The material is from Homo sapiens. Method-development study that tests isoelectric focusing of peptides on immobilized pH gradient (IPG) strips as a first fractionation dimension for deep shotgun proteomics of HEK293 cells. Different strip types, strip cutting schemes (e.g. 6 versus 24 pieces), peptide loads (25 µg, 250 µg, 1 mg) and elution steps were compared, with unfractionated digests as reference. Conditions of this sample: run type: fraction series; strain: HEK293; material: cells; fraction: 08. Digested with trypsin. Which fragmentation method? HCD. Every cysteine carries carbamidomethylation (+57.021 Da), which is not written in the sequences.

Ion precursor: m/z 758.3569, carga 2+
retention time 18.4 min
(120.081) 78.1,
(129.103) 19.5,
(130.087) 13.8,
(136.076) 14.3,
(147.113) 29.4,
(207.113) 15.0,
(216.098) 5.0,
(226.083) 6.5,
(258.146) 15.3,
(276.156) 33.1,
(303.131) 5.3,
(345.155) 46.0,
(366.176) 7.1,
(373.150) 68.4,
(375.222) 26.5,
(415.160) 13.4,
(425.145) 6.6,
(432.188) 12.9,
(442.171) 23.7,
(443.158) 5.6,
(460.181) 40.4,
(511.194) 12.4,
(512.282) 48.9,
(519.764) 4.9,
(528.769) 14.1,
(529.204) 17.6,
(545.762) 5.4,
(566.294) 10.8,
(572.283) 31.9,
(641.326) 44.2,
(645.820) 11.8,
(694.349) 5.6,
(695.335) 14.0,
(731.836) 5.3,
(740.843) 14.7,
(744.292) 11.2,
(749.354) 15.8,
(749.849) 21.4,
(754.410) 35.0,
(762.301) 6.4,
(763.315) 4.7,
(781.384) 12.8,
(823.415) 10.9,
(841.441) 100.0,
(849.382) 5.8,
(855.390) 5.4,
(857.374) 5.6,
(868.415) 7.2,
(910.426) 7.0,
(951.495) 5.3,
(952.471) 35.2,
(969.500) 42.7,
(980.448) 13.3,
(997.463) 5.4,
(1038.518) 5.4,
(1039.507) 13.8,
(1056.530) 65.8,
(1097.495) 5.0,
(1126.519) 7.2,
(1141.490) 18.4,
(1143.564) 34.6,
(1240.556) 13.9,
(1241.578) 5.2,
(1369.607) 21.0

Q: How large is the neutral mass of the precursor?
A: 1514.699 Da, which is the difference m/z − 1.00728 multiplied by 2.

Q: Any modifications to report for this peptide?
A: Reportable modification: yes; cyclisation to pyroglutamate on the N-terminus.

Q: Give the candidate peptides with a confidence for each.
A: [Gln->pyro-Glu]-QNFSSQSLEHVEK
Conf.: very high, 99%

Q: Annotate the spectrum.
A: imm F at 120.08; y_1-H2O at 129.10; y_1-NH3 at 130.09; y_1 at 147.11; internal SQ at 216.10; b_2 at 226.08; y_2-H2O at 258.15; y_2 at 276.16; internal SSQ at 303.13; a_3 at 345.16; internal EHV at 366.18; b_3 at 373.15; y_3 at 375.22; a_4 at 432.19; b_4-H2O at 442.17; b_4-NH3 at 443.16; b_4 at 460.18; y_4 at 512.28; y_9-H2O²⁺ at 519.76; y_9²⁺ at 528.77; b_5-H2O at 529.20; y_10²⁺ at 572.28; y_5 at 641.33; y_11²⁺ at 645.82; b_7-H2O at 744.29; p-H2O²⁺ at 749.35; p-NH3²⁺ at 749.85; y_6 at 754.41; b_7 at 762.30; y_7 at 841.44; b_8-H2O at 857.37; y_8-H2O at 951.50; y_8-NH3 at 952.47; y_8 at 969.50; y_9-H2O at 1038.52; y_9-NH3 at 1039.51; y_9 at 1056.53; b_10 at 1141.49; y_10 at 1143.56; b_11 at 1240.56; b_12 at 1369.61

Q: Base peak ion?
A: m/z 841.441 represents y_7, namely the last 7 residues (SLEHVEK), charge 1+.

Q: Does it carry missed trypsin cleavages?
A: None were missed.

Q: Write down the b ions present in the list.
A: b2, b3, b4, b7, b10, b11 and b12.

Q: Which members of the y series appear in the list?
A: y1, y2, y3, y4, y5, y6, y7, y8, y9, y10 and y11.